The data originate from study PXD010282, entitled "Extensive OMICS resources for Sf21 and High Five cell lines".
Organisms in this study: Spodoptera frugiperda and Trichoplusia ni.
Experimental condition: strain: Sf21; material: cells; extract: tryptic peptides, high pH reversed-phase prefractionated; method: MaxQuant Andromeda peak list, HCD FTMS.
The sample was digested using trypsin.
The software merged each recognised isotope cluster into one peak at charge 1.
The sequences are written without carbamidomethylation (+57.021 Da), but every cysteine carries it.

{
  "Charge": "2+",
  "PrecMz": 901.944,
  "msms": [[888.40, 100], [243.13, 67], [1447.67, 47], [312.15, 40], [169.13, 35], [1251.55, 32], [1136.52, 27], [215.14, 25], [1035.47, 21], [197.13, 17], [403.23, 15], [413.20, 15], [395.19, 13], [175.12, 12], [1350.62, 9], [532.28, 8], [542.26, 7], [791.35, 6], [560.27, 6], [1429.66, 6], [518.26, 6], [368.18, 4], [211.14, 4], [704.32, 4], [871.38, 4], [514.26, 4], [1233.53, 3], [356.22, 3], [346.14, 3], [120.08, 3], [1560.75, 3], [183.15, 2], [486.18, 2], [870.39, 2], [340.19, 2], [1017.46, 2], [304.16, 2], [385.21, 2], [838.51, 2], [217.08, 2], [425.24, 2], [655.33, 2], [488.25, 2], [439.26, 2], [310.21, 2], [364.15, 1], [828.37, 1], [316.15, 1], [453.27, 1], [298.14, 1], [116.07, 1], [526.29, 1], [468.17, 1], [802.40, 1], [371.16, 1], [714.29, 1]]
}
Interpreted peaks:
175.12 y1
304.16 y2
403.23 y3
518.26 y4
704.32 y6
791.35 y7
888.40 y8
1035.47 y9
1136.52 y10
1251.55 y11
1350.62 y12
1447.67 y13
1560.75 y14
243.13 b2
356.22 b3
453.27 b4
870.39 y8-H2O
871.38 y8-NH3
1017.46 y9-H2O
1233.53 y11-H2O
1429.66 y13-H2O
215.14 a2
169.13 internal-PV-CO
183.15 internal-IP-CO
197.13 internal-PV
211.14 internal-IP
217.08 internal-DT
298.14 internal-VDT-H2O
310.21 internal-IPV
312.15 internal-PVD
316.15 internal-VDT
340.19 internal-EIP
346.14 internal-DTF-H2O
364.15 internal-DTF
371.16 internal-PSGE
413.20 internal-PVDT
425.24 internal-IPVD
439.26 internal-EIPV
486.18 internal-PSGED
560.27 internal-PVDTF
120.08 imm. F
Possible sequences:
1) LEIPVDTFPSGEDVER: 99%
Formula: C79H123N19O29; Calculated monoisotopic mass: 1801.8734 Da; Explained intensity: 91%; Bonds covered: 13 of 15; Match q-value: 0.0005; Residues whose order the peaks leave open: L1-E2, G11-E12